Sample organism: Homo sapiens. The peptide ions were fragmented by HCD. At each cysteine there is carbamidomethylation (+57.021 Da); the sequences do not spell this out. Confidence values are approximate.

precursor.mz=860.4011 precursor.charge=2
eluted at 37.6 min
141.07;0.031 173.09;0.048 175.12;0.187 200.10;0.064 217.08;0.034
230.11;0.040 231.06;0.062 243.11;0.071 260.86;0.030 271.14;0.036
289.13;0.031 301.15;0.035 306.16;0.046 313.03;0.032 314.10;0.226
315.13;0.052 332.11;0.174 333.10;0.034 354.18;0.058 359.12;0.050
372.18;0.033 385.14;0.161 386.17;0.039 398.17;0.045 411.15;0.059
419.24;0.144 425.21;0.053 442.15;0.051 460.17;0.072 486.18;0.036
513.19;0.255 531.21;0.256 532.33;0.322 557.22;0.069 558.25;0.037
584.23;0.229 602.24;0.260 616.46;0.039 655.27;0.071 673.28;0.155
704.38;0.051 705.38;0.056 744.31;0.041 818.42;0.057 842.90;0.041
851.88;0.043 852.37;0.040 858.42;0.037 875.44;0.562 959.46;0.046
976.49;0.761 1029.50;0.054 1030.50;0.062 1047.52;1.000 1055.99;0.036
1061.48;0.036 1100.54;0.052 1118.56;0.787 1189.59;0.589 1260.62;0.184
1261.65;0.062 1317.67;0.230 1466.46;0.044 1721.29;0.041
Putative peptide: DDTAGAAAATGNGDILMR [near certain, 99%]
Chemical formula: C68H114N22O28S | Precursor error: -1.0 ppm | Bonds covered: 15 of 17 | Source protein: N(4)-(beta-N-acetylglucosaminyl)-L-asparaginase (AGA, P20933) | Protein positions: 248-265 | Observed mass: 1718.788 Da | Order not shown by the fragments: G13-D14
Peaks accounted for:
173.09 → int(TA)
175.12 → y1
200.10 → int(AGA)
217.08 → int(DT)
230.11 → int(TAG)
231.06 → b2
271.14 → int(AGAA)
289.13 → y2-NH3
301.15 → int(TAGA)
306.16 → y2
314.10 → b3-H2O
332.11 → b3
385.14 → b4-H2O
419.24 → y3
442.15 → b5-H2O
460.17 → b5
513.19 → b6-H2O
531.21 → b6
532.33 → y4
584.23 → b7-H2O
602.24 → b7
655.27 → b8-H2O
673.28 → b8
704.38 → y6
744.31 → b9
818.42 → y7
851.88 → parent-NH3++
858.42 → y8-NH3
875.44 → y8
959.46 → y9-NH3
976.49 → y9
1030.50 → y10-NH3
1047.52 → y10
1118.56 → y11
1189.59 → y12
1260.62 → y13
1317.67 → y14